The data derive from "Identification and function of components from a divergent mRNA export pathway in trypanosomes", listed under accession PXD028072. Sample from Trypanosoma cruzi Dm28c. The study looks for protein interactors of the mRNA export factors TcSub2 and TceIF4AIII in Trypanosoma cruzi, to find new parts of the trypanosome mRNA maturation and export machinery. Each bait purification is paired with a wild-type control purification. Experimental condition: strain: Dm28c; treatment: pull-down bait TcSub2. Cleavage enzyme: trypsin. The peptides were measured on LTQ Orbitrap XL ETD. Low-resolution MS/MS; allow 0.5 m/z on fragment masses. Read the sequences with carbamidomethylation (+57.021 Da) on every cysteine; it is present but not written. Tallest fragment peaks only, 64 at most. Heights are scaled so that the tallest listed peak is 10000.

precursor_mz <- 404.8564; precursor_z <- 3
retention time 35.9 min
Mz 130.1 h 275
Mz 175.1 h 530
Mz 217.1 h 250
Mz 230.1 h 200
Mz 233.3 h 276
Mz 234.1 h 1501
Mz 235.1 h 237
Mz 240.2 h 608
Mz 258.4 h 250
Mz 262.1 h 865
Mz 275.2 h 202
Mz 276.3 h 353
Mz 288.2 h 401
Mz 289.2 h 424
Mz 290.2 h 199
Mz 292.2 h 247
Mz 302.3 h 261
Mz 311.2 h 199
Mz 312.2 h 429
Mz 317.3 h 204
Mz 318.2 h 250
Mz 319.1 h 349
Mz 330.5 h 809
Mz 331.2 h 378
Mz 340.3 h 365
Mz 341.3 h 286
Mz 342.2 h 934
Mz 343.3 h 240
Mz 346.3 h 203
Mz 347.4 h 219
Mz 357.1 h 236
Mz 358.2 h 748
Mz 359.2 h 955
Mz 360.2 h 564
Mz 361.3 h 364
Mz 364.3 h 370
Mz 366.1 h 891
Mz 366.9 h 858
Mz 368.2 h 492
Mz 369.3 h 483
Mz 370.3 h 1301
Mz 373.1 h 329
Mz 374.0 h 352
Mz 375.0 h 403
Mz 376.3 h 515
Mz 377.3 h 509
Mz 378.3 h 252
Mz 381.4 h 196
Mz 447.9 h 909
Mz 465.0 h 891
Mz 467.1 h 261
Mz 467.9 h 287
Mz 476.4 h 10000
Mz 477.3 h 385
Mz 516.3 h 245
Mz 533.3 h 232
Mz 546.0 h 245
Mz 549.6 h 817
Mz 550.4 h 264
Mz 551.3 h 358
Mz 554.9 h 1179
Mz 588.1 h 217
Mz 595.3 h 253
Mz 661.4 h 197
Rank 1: NFGYAGSGFHR (prob. 99%)
Mods: none
Molecular formula: C55H73N17O15
Calculated mass: 1211.5472 Da
Precursor error: +0.1 ppm
Share of listed intensity explained: 45%
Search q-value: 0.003
Source protein: Peptidyl-prolyl cis-trans isomerase (CYP A, Q9U664)
Protein positions: 55-65
Taxon: Trypanosoma cruzi
Residues whose order the peaks leave open: G6-S7, G8-F9
What each peak is: 175.1 [y1]; 234.1 [a2]; 262.1 [b2]; 312.2 [y2]; 319.1 [b3]; 330.5 [y6 2+]; 366.1 [y7 2+]; 447.9 [y8 2+]; 476.4 [y9 2+]; 516.3 [y4]; 549.6 [y10 2+]